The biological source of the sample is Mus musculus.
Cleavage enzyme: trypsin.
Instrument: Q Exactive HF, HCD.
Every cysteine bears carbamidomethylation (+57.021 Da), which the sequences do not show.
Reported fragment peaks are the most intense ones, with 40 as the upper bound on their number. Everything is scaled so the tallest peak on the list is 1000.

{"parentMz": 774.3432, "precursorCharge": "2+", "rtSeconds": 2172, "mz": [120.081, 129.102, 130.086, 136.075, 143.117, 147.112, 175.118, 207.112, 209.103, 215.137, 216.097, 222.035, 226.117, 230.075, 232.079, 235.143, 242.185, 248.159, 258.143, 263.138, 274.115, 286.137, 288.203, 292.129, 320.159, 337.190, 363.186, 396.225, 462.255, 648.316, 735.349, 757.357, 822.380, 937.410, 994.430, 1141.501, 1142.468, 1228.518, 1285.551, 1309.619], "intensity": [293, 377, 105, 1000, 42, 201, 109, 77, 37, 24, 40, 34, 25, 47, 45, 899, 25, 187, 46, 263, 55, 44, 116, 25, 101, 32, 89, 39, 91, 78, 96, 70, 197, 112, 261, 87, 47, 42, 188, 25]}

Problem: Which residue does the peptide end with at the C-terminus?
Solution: It is lysine (K).

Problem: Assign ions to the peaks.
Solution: 120.081 imm(F); 129.102 y1-H2O; 130.086 y1-NH3; 136.075 imm(Y); 147.112 y1; 235.143 a2; 248.159 y2; 263.138 b2; 286.137 int GEV; 292.129 int GSF; 320.159 b3; 363.186 y3; 462.255 y4; 648.316 y6; 735.349 y7; 822.380 y8; 937.410 y9; 994.430 y10; 1141.501 y11; 1228.518 y12; 1285.551 y13

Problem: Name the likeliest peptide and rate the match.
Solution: YVGSFGN[+0.9840]SSGEVDTK (confidence 0.99)

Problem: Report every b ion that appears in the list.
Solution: b2 and b3.

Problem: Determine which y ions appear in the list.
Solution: y1, y2, y3, y4, y6, y7, y8, y9, y10, y11, y12 and y13.

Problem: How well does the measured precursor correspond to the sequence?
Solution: Since the calculated m/z is 774.3466, the error works out to -4.4 ppm.